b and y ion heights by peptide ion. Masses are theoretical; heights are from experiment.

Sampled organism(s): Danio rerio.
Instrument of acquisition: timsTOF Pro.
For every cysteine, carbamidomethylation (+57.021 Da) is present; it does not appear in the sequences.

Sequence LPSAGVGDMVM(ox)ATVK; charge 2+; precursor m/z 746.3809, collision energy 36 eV
mz 1123.549 intens 19 <y11>
mz 967.459 intens 48 <y9>
mz 927.460 intens 63 <b10>
mz 795.410 intens 54 <y7>
mz 664.370 intens 37 <y6>
mz 582.325 intens 48 <b7>
mz 565.301 intens 87 <y5>
mz 525.303 intens 100 <b6>
mz 426.235 intens 75 <b5>
mz 418.266 intens 81 <y4>
mz 369.213 intens 37 <b4>
mz 347.229 intens 73 <y3>
mz 298.176 intens 87 <b3>
mz 211.144 intens 79 <b2>

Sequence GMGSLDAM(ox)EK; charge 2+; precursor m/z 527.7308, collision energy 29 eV
mz 866.392 intens 100 <y8>
mz 809.371 intens 38 <y7>
mz 722.339 intens 60 <y6>
mz 609.255 intens 77 <y5>
mz 494.228 intens 73 <y4>
mz 423.191 intens 33 <y3>
mz 333.123 intens 93 <b4>
mz 276.155 intens 62 <y2>

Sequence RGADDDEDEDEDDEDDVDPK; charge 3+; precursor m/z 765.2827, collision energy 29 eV
mz 1362.456 intens 12 <b12>
mz 1291.481 intens 3 <y11>
mz 1247.429 intens 7 <b11>
mz 1176.454 intens 13 <y10>
mz 1118.387 intens 16 <b10>
mz 1047.411 intens 44 <y9>
mz 1025.841 intens 28 <b18(2+)>
mz 1003.360 intens 27 <b9>
mz 968.328 intens 12 <b17(2+)>
mz 932.384 intens 29 <y8>
mz 918.794 intens 43 <b16(2+)>
mz 874.317 intens 60 <b8>
mz 861.280 intens 16 <b15(2+)>
mz 817.357 intens 24 <y7>
mz 803.767 intens 7 <b14(2+)>
mz 768.279 intens 21 <y13(2+)>
mz 759.290 intens 77 <b7>
mz 739.245 intens 15 <b13(2+)>
mz 710.765 intens 18 <y12(2+)>
mz 688.315 intens 36 <y6>
mz 681.732 intens 13 <b12(2+)>
mz 646.244 intens 16 <y11(2+)>
mz 630.248 intens 29 <b6>
mz 624.218 intens 16 <b11(2+)>
mz 588.731 intens 15 <y10(2+)>
mz 573.288 intens 26 <y5>
mz 559.697 intens 48 <b10(2+)>
mz 524.209 intens 29 <y9(2+)>
mz 515.221 intens 24 <b5>
mz 502.184 intens 30 <b9(2+)>
mz 466.696 intens 18 <y8(2+)>
mz 458.261 intens 20 <y4>
mz 437.662 intens 29 <b8(2+)>
mz 409.182 intens 15 <y7(2+)>
mz 400.194 intens 18 <b4>
mz 380.149 intens 33 <b7(2+)>
mz 359.193 intens 62 <y3>
mz 285.167 intens 13 <b3>
mz 244.166 intens 100 <y2>

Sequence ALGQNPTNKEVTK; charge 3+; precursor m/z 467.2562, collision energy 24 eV
mz 1030.553 intens 43 <y9>
mz 916.510 intens 56 <y8>
mz 819.457 intens 62 <y7>
mz 718.409 intens 10 <y6>
mz 664.862 intens 67 <y12(2+)>
mz 608.320 intens 10 <y11(2+)>
mz 604.366 intens 41 <y5>
mz 515.780 intens 100 <y9(2+)>
mz 476.271 intens 51 <y4>
mz 458.759 intens 28 <y8(2+)>
mz 347.229 intens 56 <y3>

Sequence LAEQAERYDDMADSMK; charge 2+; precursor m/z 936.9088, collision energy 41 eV
mz 1508.632 intens 65 <b13>
mz 1231.508 intens 58 <y10>
mz 1191.528 intens 30 <b10>
mz 1076.501 intens 61 <b9>
mz 1075.407 intens 13 <y9>
mz 798.410 intens 14 <b7>
mz 797.317 intens 39 <y7>
mz 682.290 intens 76 <y6>
mz 642.309 intens 55 <b6>
mz 551.249 intens 49 <y5>
mz 513.267 intens 30 <b5>
mz 480.212 intens 70 <y4>
mz 442.230 intens 49 <b4>
mz 365.185 intens 90 <y3>
mz 314.171 intens 13 <b3>
mz 278.153 intens 100 <y2>

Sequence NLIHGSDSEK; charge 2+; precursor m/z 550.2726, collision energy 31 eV
mz 985.495 intens 1 <y9>
mz 953.432 intens 4 <b9>
mz 872.411 intens 17 <y8>
mz 824.390 intens 6 <b8>
mz 759.327 intens 100 <y7>
mz 737.358 intens 11 <b7>
mz 622.331 intens 2 <b6>
mz 622.268 intens 78 <y6>
mz 565.246 intens 18 <y5>
mz 535.299 intens 4 <b5>
mz 478.277 intens 13 <b4>
mz 478.214 intens 7 <y4>
mz 363.187 intens 11 <y3>
mz 341.218 intens 15 <b3>
mz 276.155 intens 6 <y2>
mz 228.134 intens 10 <b2>

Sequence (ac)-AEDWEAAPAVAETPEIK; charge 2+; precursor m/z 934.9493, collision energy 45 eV
mz 1325.695 intens 9 <y13>
mz 1196.652 intens 39 <y12>
mz 1125.615 intens 56 <y11>
mz 1054.578 intens 47 <y10>
mz 983.411 intens 30 <b9>
mz 957.525 intens 36 <y9>
mz 886.488 intens 20 <y8>
mz 815.321 intens 10 <b7>
mz 787.420 intens 31 <y7>
mz 744.284 intens 84 <b6>
mz 716.383 intens 35 <y6>
mz 673.246 intens 100 <b5>
mz 587.340 intens 24 <y5>
mz 544.204 intens 78 <b4>
mz 486.292 intens 91 <y4>
mz 389.239 intens 20 <y3>
mz 358.124 intens 33 <b3>
mz 260.197 intens 61 <y2>
mz 243.098 intens 72 <b2>

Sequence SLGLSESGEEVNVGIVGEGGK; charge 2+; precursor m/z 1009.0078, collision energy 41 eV
mz 1559.755 intens 10 <y16>
mz 1301.622 intens 30 <b13>
mz 1157.616 intens 20 <y12>
mz 1088.511 intens 23 <b11>
mz 1028.573 intens 10 <y11>
mz 989.442 intens 39 <b10>
mz 929.505 intens 31 <y10>
mz 860.400 intens 48 <b9>
mz 815.462 intens 23 <y9>
mz 731.357 intens 23 <b8>
mz 716.394 intens 98 <y8>
mz 674.336 intens 37 <b7>
mz 659.372 intens 21 <y7>
mz 587.304 intens 35 <b6>
mz 546.288 intens 70 <y6>
mz 458.261 intens 33 <b5>
mz 447.220 intens 100 <y5>
mz 390.198 intens 9 <y4>
mz 371.229 intens 30 <b4>
mz 261.156 intens 52 <y3>
mz 258.145 intens 43 <b3>

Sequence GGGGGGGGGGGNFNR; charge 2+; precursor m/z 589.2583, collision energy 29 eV
mz 1063.466 intens 36 <y13>
mz 1006.445 intens 37 <y12>
mz 1003.398 intens 30 <b14>
mz 949.423 intens 80 <y11>
mz 892.402 intens 51 <y10>
mz 889.355 intens 16 <b13>
mz 835.381 intens 53 <y9>
mz 778.359 intens 86 <y8>
mz 742.286 intens 71 <b12>
mz 721.338 intens 81 <y7>
mz 664.316 intens 100 <y6>
mz 628.243 intens 40 <b11>
mz 607.295 intens 69 <y5>
mz 550.273 intens 41 <y4>
mz 514.200 intens 29 <b9>
mz 457.179 intens 49 <b8>
mz 436.230 intens 69 <y3>
mz 400.158 intens 59 <b7>
mz 343.136 intens 79 <b6>
mz 286.115 intens 41 <b5>
mz 229.093 intens 13 <b4>

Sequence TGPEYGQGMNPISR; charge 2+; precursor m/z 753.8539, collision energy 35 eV
mz 1122.536 intens 72 <y10>
mz 959.473 intens 56 <y9>
mz 921.377 intens 81 <b9>
mz 902.451 intens 23 <y8>
mz 790.337 intens 67 <b8>
mz 774.393 intens 58 <y7>
mz 733.315 intens 65 <b7>
mz 717.371 intens 51 <y6>
mz 586.331 intens 95 <y5>
mz 548.235 intens 93 <b5>
mz 472.288 intens 88 <y4>
mz 385.172 intens 58 <b4>
mz 262.151 intens 100 <y2>